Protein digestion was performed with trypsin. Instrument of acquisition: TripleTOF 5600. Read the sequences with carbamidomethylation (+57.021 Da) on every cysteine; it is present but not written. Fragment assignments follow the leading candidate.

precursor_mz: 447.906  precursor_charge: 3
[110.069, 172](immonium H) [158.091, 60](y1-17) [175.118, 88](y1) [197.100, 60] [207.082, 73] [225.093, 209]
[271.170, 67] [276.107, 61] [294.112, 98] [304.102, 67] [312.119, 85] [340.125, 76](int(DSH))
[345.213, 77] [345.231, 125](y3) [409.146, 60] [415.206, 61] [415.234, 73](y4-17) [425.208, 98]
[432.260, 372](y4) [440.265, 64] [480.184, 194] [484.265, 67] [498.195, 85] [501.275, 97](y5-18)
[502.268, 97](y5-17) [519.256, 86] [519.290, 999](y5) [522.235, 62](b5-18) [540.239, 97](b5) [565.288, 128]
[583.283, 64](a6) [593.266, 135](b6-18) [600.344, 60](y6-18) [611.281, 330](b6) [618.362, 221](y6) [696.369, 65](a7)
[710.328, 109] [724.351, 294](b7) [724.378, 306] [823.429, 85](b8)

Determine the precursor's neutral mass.
1340.696 Da, obtained as 3 × (m/z − 1.00728).

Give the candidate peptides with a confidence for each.
* IDSHSALVSSGLR | 99%

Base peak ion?
The annotation at m/z 519.290 is y5, which stands for the last 5 residues (SSGLR), charge 1+.

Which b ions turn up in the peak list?
b5, b6, b7 and b8.

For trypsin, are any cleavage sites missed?
Zero missed sites.